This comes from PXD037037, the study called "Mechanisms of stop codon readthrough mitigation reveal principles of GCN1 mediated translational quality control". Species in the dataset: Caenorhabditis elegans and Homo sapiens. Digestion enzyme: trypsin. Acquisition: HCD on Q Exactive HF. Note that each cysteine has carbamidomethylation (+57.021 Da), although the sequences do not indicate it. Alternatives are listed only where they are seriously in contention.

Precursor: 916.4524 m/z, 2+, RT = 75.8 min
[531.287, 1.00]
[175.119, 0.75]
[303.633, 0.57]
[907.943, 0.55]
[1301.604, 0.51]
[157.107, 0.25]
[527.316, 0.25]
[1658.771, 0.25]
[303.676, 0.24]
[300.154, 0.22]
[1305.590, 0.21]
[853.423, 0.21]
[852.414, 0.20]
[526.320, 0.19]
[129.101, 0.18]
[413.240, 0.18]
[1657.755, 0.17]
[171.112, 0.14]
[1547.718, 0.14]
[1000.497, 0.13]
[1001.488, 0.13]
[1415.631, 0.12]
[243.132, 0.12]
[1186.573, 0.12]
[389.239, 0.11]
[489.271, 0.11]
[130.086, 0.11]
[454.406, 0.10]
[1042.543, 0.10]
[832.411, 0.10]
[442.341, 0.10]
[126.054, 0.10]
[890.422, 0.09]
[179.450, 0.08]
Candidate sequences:
1. RQIEYYFSVDNLER 99%
Bond coverage: 8 of 13
Protein's organism: Homo sapiens
What each peak is: y4 at 531.287, y1 at 175.119, parent-NH3^2 at 907.943, b10 at 1301.604, y1-H2O at 157.107, y13-NH3 at 1658.771, y10 at 1305.590, b6 at 853.423, b13 at 1657.755, y12 at 1547.718, b7 at 1000.497, b11 at 1415.631, int. IE at 243.132, b9 at 1186.573, y7 at 832.411